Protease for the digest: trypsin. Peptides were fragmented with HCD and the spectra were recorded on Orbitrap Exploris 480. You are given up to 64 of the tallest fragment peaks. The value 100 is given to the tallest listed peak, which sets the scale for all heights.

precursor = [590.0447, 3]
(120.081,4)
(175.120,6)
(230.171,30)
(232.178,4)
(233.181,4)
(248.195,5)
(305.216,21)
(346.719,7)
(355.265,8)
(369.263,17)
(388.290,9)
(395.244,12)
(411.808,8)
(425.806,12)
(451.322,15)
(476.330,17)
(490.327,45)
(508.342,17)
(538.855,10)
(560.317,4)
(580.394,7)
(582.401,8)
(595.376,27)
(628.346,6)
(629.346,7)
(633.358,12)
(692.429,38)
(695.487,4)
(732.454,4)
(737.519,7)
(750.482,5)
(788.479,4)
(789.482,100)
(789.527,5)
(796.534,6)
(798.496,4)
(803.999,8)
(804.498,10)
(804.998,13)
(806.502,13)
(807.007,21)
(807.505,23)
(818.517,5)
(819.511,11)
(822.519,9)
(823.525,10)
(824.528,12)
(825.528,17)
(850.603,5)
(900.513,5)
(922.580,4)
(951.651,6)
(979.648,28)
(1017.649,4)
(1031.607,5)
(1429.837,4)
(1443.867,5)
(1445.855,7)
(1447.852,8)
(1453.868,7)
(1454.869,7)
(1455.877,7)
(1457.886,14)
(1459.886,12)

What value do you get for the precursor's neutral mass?
Taking the proton mass 1.00728 off the m/z and then multiplying by 3 gives 1767.112 Da.

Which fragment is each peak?
305.216 → whole tag
346.719 → y4++
369.263 → b1++
395.244 → y5++
425.806 → b2++
451.322 → y1+
490.327 → b3++
508.342 → y2+
538.855 → b4++
595.376 → y3+
692.429 → y4+
737.519 → b1+
789.482 → y5+
850.603 → b2+
900.513 → y6-H2O+
951.651 → a3+
979.648 → b3+
1031.607 → y7+

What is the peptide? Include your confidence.
[+304.2071]-K[+304.2071]LEPPSGK[+304.2071] (confidence 99%)

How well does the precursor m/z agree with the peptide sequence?
The calculated value is m/z 590.0431, and the resulting error is +2.6 ppm.

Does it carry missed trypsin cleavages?
n = 1; after K1.

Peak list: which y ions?
y1, y2, y3, y4, y5 and y7.